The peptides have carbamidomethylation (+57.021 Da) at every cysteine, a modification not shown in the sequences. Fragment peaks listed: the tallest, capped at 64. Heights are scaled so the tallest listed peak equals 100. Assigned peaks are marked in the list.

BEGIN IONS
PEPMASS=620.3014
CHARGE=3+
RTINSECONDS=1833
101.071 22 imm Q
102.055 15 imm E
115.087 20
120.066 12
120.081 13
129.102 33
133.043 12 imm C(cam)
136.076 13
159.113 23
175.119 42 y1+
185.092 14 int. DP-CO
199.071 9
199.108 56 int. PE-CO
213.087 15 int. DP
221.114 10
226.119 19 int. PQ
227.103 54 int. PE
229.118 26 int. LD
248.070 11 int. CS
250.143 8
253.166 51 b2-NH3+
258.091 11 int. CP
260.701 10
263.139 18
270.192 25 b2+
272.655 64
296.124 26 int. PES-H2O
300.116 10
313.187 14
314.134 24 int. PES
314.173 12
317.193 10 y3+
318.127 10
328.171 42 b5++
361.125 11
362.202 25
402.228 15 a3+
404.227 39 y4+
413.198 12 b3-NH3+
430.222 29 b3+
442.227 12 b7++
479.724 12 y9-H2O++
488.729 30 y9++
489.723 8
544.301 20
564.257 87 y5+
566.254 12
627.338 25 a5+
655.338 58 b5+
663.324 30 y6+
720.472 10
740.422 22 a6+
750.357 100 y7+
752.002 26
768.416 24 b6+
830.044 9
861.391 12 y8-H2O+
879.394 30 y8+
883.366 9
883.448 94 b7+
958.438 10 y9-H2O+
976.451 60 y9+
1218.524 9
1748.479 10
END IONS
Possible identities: {"LRCPQLDPESVCSAAR": "confident"}
Theoretical neutral mass: 1857.8826 Da | Bond coverage: 12 of 15 | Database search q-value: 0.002 | Measured neutral mass: 1857.882 Da | Residues the ladder does not order: L1-R2, P4-Q5

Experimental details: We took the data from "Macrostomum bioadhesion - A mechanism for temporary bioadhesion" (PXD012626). organism=Macrostomum lignano. Experimental condition: strain: DV1. Protease for the digest: trypsin. Spectra from Q Exactive, fragmentation method HCD.